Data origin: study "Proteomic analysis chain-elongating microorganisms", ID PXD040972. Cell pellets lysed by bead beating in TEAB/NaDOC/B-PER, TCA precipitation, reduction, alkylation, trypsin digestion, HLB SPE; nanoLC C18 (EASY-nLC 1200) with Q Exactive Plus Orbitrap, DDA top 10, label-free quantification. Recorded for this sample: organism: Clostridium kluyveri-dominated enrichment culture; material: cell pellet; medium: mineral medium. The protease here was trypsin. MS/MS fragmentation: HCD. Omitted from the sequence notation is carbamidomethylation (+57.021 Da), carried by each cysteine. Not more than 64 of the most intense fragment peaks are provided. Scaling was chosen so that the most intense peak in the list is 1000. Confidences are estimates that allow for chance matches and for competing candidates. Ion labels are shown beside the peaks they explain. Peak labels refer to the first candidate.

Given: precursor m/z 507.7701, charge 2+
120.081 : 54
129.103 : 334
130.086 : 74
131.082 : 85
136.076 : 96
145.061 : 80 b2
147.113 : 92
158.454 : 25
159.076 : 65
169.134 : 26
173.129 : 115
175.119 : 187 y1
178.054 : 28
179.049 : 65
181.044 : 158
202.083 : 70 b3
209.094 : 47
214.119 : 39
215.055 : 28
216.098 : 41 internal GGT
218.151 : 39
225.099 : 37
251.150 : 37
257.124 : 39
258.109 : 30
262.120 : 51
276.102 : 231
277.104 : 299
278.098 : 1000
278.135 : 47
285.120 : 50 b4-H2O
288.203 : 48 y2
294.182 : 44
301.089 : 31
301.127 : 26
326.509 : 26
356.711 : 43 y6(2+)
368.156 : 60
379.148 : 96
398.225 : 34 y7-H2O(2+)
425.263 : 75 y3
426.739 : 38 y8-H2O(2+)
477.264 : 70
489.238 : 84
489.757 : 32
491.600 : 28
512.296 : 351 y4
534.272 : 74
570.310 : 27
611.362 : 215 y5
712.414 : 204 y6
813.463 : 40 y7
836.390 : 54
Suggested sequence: SGGTTVSHLR
Probability correct: 99%
Calculated monoisotopic mass: 1013.5254 Da
Bonds covered: 8 of 9